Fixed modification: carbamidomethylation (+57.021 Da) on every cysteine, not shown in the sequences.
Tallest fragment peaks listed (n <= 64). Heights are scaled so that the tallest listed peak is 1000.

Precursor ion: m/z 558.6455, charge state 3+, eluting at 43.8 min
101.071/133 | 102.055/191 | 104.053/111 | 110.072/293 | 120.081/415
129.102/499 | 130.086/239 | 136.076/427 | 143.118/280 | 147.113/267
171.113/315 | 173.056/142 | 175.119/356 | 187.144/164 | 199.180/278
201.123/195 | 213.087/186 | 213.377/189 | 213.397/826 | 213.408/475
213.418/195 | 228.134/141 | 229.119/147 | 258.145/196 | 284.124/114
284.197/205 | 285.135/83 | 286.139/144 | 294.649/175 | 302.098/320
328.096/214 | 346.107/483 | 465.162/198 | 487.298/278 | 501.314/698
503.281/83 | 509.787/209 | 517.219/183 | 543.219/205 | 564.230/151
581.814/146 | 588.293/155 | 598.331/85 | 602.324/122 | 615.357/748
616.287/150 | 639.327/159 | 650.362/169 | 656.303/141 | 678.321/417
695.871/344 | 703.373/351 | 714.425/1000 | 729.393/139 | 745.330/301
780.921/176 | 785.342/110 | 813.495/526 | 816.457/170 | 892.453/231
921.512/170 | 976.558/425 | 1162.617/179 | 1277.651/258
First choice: IGIIDGEYVVNPTRK - 99%
PTMs: none; Formula: C75H124N20O23; Error: -0.1 ppm; Share of listed intensity explained: 46%; Cleavages seen: 11 of 14; Stretches of unproven order: G6-E7, P12-R14
Peak labels:
y6: 714.43
y5: 615.36
y4: 501.31
y7: 813.50
y1-H2O: 129.10
immonium Y: 136.08
y8: 976.56
y12 2+: 695.87
int. DGE: 302.10
b2: 171.11
a2: 143.12
y1: 147.11
y11: 1277.65
y1-NH3: 130.09
b3: 284.20
int. DGEY: 465.16
immonium E: 102.06
y10: 1162.62
y14 2+: 780.92
y11 2+: 639.33
y10 2+: 581.81
int. IDG: 286.14
y5-NH3: 598.33

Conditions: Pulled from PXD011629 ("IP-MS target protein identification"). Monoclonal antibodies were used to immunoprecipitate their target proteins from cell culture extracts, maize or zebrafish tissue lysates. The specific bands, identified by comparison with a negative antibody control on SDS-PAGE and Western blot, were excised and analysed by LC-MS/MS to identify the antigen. Recorded for this sample: material: SDS-PAGE gel band of immunoprecipitate; treatment: immunoprecipitation with monoclonal antibody; extract: antibody pull-down, in-gel digest. Proteolytic enzyme: trypsin. Fragmentation type: HCD.